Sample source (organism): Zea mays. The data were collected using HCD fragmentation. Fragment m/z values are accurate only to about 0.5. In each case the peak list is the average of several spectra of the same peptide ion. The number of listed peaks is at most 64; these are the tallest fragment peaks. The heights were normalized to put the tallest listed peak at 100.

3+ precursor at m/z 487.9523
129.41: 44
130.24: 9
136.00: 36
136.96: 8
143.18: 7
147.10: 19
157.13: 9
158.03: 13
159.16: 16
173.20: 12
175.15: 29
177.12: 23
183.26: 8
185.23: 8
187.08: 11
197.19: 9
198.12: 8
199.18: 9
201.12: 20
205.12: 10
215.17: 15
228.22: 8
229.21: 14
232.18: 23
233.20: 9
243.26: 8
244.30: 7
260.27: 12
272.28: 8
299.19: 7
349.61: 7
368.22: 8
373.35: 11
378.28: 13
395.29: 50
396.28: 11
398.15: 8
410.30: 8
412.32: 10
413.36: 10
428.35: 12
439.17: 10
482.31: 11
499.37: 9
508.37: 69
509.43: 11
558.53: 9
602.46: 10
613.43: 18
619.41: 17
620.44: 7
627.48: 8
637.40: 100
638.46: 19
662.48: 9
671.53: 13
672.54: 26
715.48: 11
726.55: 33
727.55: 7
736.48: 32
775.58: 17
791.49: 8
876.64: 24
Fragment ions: 175.15 = y1, 232.18 = y2, 395.29 = y3, 508.37 = y4, 637.40 = y5, 736.48 = y6, 228.22 = b2, 613.43 = b6, 726.55 = b7, 413.36 = b8^2, 157.13 = y1-18, 215.17 = y2-17, 378.28 = y3-17, 619.41 = y5-18, 482.31 = parent-18^3, 136.00 = imm(Y), 396.28 = y3+i, 509.43 = y4+i, 638.46 = y5+i, 727.55 = b7+i
Leading candidate: VKNLTGLVELYGR (99%)
Chemical formula: C66H112N18O19
Monoisotopic mass: 1460.8351 Da
Intensity explained: 50%
Protein: Sucrose synthase 2 (SUS1, P49036)
Species: Zea mays
Order taken from the database: V1-K2, N3-G6